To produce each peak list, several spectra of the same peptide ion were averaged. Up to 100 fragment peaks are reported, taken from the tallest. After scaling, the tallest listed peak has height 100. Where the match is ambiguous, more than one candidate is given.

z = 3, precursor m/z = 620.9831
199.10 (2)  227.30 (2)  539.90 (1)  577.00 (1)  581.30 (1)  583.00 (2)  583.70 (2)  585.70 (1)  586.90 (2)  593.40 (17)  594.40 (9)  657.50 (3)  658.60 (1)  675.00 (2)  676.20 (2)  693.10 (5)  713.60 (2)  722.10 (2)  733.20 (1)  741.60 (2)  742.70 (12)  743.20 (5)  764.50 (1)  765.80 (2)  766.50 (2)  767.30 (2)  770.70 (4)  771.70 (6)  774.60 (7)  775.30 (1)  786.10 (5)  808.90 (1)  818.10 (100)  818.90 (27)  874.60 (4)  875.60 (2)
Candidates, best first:
1. IISYAQGFM[Oxidation]LM[Oxidation]REAAK 99%
Modified residues: oxidation on M9 and oxidation on M11 | Molecular formula: C82H133N21O24S2 | Theoretical neutral mass: 1859.9274 Da | Matched intensity: 58% | Cleavages seen: 6 of 15 | From protein: 6-phosphogluconate dehydrogenase, decarboxylating (SPBC660.16, P78812) | Residues: 334-349 | Taxon: Schizosaccharomyces pombe | Order not fixed by the main ion series: G7-K16
Assignments:
| m/z | ion |
|---|---|
| 199.10 | a2 |
| 593.40 | y10^2+ |
| 657.50 | y11^2+ |
| 693.10 | y12^2+ |
| 774.60 | y13^2+ |
| 818.10 | y14^2+ |
| 874.60 | y15^2+ |

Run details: The sample was sourced from Schizosaccharomyces pombe. Spectra were acquired by CID fragmentation. Low-resolution MS/MS; allow 0.5 m/z on fragment masses.